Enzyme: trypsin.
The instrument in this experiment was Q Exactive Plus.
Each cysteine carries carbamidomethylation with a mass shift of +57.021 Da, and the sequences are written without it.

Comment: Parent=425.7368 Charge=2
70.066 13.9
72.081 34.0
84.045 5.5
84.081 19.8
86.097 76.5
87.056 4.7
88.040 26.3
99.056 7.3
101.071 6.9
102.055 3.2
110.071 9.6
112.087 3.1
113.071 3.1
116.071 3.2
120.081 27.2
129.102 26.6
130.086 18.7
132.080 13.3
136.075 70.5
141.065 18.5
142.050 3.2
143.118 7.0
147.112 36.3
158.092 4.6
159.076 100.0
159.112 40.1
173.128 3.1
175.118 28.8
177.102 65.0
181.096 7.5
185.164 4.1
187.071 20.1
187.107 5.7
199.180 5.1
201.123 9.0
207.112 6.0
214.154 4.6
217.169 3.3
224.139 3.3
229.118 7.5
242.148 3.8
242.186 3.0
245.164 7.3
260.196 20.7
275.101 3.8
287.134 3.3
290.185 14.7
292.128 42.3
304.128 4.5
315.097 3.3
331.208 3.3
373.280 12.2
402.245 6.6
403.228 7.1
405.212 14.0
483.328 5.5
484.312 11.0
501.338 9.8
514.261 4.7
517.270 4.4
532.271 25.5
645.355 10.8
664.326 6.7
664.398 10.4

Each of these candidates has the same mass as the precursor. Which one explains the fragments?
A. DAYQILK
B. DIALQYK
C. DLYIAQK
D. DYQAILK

Option: A; peptide: DAYQILK.

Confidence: 0.99
Assignments: 147.112: y1, 260.196: y2, 373.280: y3, 501.338: y4, 664.398: y5, 187.071: b2, 129.102: y1-H2O, 130.086: y1-NH3, 242.186: y2-H2O, 483.328: y4-H2O, 484.312: y4-NH3, 88.040: a1, 159.076: a2, 214.154: internal-QI-CO, 242.148: internal-QI, 292.128: internal-YQ, 405.212: internal-YQI, 84.045: immonium Q-NH3, 84.081: immonium K-NH3, 86.097: immonium L/I, 101.071: immonium Q, 136.075: immonium Y